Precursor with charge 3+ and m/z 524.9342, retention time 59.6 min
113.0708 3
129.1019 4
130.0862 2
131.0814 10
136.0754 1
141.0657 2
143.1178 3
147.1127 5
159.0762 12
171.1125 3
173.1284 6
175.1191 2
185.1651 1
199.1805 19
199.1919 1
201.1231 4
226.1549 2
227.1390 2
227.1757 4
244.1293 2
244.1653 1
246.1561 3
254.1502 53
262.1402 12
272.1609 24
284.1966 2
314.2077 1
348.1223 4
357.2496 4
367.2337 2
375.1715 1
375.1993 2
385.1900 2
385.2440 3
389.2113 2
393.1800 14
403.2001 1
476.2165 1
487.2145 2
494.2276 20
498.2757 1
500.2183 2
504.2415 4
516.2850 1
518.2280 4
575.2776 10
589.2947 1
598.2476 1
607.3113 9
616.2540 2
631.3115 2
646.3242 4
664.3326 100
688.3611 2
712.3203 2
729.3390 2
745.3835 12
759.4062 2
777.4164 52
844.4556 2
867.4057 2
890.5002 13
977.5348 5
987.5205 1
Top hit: TGDNVEIVGLAEEAR, probability 0.90
Formula: C65H109N19O26
Monoisotopic mass: 1571.7791 Da
Precursor error: +1.1 ppm
Matched intensity: 15%
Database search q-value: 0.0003
Order taken from the database: T1-G2, D3-V5
Annotation: y1 175.1191, y2 246.1561, y3 375.1993, y4 504.2415, y5 575.2776, y6 688.3611, y7 745.3835, y8 844.4556, b2 159.0762, b5 487.2145, b6 616.2540, b7 729.3390, b2-H2O 141.0657, b6-H2O 598.2476, b7-NH3 712.3203, a2 131.0814

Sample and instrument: The sample was digested using trypsin. Peptides were fragmented with HCD and the spectra were recorded on Orbitrap Exploris 480.